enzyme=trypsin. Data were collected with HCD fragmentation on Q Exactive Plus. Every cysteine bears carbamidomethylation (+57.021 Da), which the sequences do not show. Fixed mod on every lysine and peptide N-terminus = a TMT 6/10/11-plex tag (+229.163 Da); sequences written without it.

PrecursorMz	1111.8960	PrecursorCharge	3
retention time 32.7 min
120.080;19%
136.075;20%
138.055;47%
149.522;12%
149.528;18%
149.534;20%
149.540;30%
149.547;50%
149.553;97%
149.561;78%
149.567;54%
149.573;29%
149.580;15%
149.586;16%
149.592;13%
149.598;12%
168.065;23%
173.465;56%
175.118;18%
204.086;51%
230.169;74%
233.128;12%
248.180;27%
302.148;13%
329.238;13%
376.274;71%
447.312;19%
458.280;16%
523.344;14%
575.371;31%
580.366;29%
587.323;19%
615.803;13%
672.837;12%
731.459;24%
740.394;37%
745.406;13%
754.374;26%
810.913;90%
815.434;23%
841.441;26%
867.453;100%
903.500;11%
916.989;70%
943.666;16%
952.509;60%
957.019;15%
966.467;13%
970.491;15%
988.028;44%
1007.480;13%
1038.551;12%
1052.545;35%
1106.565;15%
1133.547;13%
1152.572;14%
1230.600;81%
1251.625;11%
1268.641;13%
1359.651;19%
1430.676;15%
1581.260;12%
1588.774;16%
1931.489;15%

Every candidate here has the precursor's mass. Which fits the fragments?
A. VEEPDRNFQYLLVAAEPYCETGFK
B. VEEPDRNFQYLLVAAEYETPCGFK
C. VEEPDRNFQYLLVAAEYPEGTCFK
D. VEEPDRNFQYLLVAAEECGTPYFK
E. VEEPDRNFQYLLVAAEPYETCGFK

VEEPDRNFQYLLVAAEPYETCGFK, listed as E. Matched b and y ion counts: 20 for A, 19 for B, 19 for C, 17 for D and 22 for E.

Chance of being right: 99%
Annotated peaks:
* 120.080 = Imm-F
* 136.075 = Imm-Y
* 230.169 = tag ion
* 329.238 = b1
* 376.274 = y1
* 458.280 = b2
* 523.344 = y2
* 580.366 = y3
* 587.323 = b3
* 615.803 = y8(2+)
* 672.837 = b9(2+)
* 740.394 = y4
* 754.374 = b10(2+)
* 810.913 = b11(2+)
* 841.441 = y5
* 867.453 = b12(2+)
* 916.989 = b13(2+)
* 952.509 = b14(2+)
* 970.491 = y6
* 988.028 = b15(2+)
* 1052.545 = b16(2+)
* 1133.547 = y7
* 1230.600 = y8
* 1359.651 = y9
* 1430.676 = y10